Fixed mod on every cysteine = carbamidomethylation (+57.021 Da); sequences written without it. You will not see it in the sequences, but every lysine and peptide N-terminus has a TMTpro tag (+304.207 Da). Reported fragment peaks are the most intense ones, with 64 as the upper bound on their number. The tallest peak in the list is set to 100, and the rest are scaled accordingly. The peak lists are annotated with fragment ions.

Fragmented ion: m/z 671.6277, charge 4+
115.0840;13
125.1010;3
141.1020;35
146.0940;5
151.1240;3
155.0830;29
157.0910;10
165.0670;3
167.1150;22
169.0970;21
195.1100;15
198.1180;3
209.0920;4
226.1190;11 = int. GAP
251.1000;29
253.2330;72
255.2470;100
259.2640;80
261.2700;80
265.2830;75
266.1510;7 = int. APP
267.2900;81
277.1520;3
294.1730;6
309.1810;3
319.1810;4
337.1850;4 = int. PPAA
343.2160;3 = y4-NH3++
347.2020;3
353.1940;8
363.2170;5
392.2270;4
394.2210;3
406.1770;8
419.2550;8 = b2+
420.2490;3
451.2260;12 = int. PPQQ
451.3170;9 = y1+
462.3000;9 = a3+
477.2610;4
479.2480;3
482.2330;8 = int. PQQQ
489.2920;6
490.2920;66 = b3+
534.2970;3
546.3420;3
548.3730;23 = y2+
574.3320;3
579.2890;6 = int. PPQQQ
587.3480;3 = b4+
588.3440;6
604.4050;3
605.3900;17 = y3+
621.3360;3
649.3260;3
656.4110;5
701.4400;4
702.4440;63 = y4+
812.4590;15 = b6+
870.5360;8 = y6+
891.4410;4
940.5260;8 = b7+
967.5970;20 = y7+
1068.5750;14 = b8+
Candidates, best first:
* GGAPPQQQPGASPPAAPPAPGPK | 99%
Calculated monoisotopic mass: 2682.4739 Da; Intensity explained: 29%; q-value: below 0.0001; Neutral mass: 2682.482 Da; Order not shown by the fragments: G1-G2, P5-Q6, P9-A16, P18-A19

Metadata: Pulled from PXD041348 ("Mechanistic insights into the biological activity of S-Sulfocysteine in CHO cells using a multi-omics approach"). The sample was taken from Cricetulus griseus. The sample: run type: fraction series; strain: CHO-K1 GS; material: cells; extract: tryptic peptides, high pH reversed-phase fraction; fraction: fraction 3. The peptides result from digestion with trypsin. Acquisition instrument: timsTOF Pro.